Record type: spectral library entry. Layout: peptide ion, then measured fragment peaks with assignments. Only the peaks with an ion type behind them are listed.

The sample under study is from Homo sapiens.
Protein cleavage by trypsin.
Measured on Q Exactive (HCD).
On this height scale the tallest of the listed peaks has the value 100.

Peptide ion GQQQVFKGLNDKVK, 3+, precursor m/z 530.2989
m/z = 101.071; relInt = 22; id = Q immonium
m/z = 120.081; relInt = 21; id = F immonium
m/z = 129.102; relInt = 100; id = y1-H2O
m/z = 130.086; relInt = 14; id = y1-NH3
m/z = 147.113; relInt = 28; id = y1
m/z = 169.061; relInt = 56; id = b2-NH3
m/z = 186.087; relInt = 62; id = b2
m/z = 244.129; relInt = 6; id = internal-DK
m/z = 246.181; relInt = 17; id = y2
m/z = 257.124; relInt = 18; id = internal-QQ
m/z = 276.171; relInt = 14; id = internal-FK
m/z = 297.120; relInt = 16; id = b3-NH3
m/z = 314.145; relInt = 8; id = b3
m/z = 356.192; relInt = 8; id = internal-QQV
m/z = 374.276; relInt = 16; id = y3
m/z = 442.270; relInt = 5; id = y8-H2O(2+)
m/z = 451.277; relInt = 19; id = y8(2+)
m/z = 489.302; relInt = 6; id = y4
m/z = 515.804; relInt = 5; id = y9-H2O(2+)
m/z = 524.811; relInt = 31; id = y9(2+)
m/z = 574.344; relInt = 21; id = y10(2+)
m/z = 603.344; relInt = 20; id = y5
m/z = 629.370; relInt = 10; id = y11-H2O(2+)
m/z = 629.862; relInt = 26; id = y11-NH3(2+)
m/z = 638.374; relInt = 11; id = y11(2+)
m/z = 693.398; relInt = 30; id = y12-H2O(2+)
m/z = 693.892; relInt = 57; id = y12-NH3(2+)
m/z = 702.401; relInt = 18; id = y12(2+)
m/z = 716.427; relInt = 6; id = y6
m/z = 755.439; relInt = 10; id = y7-H2O
m/z = 757.917; relInt = 8; id = y13-NH3(2+)
m/z = 773.450; relInt = 71; id = y7
m/z = 799.410; relInt = 8; id = b7-NH3
m/z = 901.545; relInt = 26; id = y8
m/z = 1048.612; relInt = 23; id = y9
m/z = 1147.683; relInt = 13; id = y10
Probability: 99%